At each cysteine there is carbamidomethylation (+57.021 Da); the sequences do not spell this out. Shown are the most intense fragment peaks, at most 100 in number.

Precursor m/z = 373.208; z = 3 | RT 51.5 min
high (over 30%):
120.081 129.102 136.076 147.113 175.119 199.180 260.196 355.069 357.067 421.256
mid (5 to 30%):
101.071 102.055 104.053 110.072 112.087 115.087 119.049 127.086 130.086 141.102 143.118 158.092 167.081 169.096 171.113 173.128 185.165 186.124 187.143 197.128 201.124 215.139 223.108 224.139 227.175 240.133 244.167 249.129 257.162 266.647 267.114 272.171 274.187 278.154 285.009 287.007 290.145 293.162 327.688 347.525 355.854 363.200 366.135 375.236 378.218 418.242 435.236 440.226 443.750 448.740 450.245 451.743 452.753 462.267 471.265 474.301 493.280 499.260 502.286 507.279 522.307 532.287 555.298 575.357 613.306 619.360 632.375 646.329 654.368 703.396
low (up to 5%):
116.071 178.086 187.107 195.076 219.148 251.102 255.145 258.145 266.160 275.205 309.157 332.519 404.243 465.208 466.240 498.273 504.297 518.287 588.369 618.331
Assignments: y1 +R 175.119, y2 +V 274.187, y3 +F 421.256, y4 +T 522.307, y5 +P 619.360, y7++ +RE 452.753, y8++ +V 502.286, b4 499.260, y1-NH3 158.092, y2-NH3 257.162, y4-H2O 504.297, y7-H2O++ 443.750, y8-H2O++ 493.280, b5-NH3++ 290.145, a2 186.124, a4 471.265, imm(E) 102.055, imm(R-NH3) 112.087, imm(F) 120.081
Candidates, best first:
- NVREPTFVR (prob. 0.99)
Calculated mass: 1116.6040 Da
Explained intensity: 26%
Cleavages seen: 7 of 8
Residues the ladder does not order: R3-E4

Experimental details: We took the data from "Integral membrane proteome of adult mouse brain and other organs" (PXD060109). Organism(s): Mus musculus. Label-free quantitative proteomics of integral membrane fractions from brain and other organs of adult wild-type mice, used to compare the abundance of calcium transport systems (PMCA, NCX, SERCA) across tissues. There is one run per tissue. Conditions of this sample: genotype: wild type; material: spleen; extract: integral membrane fraction (carbonate-extracted); time: adult. Cleavage enzyme: trypsin.